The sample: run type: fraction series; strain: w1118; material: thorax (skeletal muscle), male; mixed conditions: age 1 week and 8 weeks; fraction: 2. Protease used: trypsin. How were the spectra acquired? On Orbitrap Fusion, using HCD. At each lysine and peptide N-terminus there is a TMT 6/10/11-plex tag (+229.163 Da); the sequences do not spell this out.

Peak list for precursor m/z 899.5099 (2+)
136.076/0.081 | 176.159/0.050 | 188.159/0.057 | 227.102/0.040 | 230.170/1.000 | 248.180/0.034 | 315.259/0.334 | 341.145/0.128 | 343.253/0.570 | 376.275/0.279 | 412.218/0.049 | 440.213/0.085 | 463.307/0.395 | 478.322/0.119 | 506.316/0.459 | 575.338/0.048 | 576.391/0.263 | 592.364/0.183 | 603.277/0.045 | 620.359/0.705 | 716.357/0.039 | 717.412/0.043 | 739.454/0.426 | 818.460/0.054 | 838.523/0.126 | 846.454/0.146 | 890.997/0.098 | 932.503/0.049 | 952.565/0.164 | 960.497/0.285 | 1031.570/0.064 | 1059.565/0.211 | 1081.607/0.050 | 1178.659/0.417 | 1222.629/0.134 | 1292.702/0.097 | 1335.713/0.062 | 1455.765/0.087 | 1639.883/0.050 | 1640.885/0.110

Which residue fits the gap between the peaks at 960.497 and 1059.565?
That is a gap of 99.068, so it matches valine (V) (residue mass 99.068).

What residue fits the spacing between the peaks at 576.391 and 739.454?
Gap: 163.063 | Match: tyrosine (Y) | Residue mass: 163.063

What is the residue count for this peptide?
The peptide has 11 residues.

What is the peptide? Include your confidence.
LYNPENVYLSK (confidence 99%)

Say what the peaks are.
  376.28 y1
  463.31 y2
  576.39 y3
  739.45 y4
  838.52 y5
  952.57 y6
  1081.61 y7
  1178.66 y8
  1292.70 y9
  1455.77 y10
  343.25 b1
  506.32 b2
  620.36 b3
  717.41 b4
  846.45 b5
  960.50 b6
  1059.57 b7
  1222.63 b8
  1335.71 b9
  315.26 a1
  478.32 a2
  592.36 a3
  818.46 a5
  932.50 a6
  1031.57 a7
  891.00 p-NH3²⁺
  227.10 internal PE
  341.15 internal NPE
  440.21 internal PENV
  603.28 internal PENVY
  716.36 internal PENVYL
  136.08 immonium Y
  230.17 intact tag

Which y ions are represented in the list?
y1, y2, y3, y4, y5, y6, y7, y8, y9 and y10.